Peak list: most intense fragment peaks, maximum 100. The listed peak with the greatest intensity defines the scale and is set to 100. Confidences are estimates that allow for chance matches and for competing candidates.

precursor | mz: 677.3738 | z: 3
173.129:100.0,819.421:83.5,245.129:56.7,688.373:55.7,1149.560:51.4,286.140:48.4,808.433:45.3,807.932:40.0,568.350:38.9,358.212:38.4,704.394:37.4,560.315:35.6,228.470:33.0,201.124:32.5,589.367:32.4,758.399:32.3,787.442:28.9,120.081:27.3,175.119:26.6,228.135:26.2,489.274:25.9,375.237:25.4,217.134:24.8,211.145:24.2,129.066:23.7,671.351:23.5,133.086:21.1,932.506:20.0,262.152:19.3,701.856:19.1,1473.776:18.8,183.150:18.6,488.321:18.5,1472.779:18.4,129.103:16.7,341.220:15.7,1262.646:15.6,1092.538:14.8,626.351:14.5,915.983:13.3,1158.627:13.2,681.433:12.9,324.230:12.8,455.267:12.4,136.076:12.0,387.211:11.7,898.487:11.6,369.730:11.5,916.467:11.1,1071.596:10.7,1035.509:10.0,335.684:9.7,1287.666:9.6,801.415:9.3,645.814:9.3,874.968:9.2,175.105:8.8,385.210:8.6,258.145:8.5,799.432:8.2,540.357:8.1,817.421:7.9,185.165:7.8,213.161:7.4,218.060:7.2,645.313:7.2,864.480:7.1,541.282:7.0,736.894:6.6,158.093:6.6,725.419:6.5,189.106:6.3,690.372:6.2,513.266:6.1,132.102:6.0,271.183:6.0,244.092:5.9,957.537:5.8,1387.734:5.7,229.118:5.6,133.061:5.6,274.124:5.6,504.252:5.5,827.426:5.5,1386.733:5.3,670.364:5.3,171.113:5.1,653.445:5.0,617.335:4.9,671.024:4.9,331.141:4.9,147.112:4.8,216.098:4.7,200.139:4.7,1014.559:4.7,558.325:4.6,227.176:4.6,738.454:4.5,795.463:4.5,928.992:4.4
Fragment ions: y1 +R = 175.119, y2 +S = 262.152, y3 +L = 375.237, y4 +I = 488.321, y5 +T = 589.367, y6 +D = 704.394, y7 +D = 819.421, y8 +I = 932.506, y9 +C = 1035.509, y10 +G = 1092.538, y11 +G = 1149.560, y12 +L = 1262.646, y13++ +L = 688.373, y14 +P = 1472.779, y14++ = 736.894, b2 +TV = 201.124, b5 +PFL = 558.325, y1-NH3 = 158.093, y3-NH3 = 358.212, y7-H2O = 801.415, a2 = 173.129, internal LG = 171.113, internal LP-CO = 183.150, internal LP = 211.145, internal PF-CO = 217.134, internal GGC = 218.060, internal LL = 227.176, internal LGG = 228.135, internal ID = 229.118, internal PF = 245.129, internal GCI = 274.124, internal LPL = 324.230, internal LLGG = 341.220, internal PFLP = 455.267, internal PLLGGC = 541.282, internal PFLPL = 568.350, internal PFLPLL = 681.433, immonium F = 120.081, y14 iso1 = 1473.776
Peptide: TVPFLPLLGGCIDDTILSR
Est. probability: 0.99
Not ruled out: none close
Modifications: none
Chemical formula: C92H152N22O27S
Calculated mass: 2029.0918 Da
Precursor mass error: +3.8 ppm
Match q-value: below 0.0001
Source protein: Large ribosomal subunit protein uL10m (MRPL10, Q7Z7H8)
Protein positions: 170-188
Residues the ladder does not order: T1-V2, P3-L5

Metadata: The biological source of the sample is Homo sapiens. Recorded for this sample: strain: HEK-293T; material: nuclear extract; extract: mNeonGreen-Trap immunoprecipitation. Proteins were digested with trypsin. Fragment spectra were generated by HCD and measured on Orbitrap Exploris 480.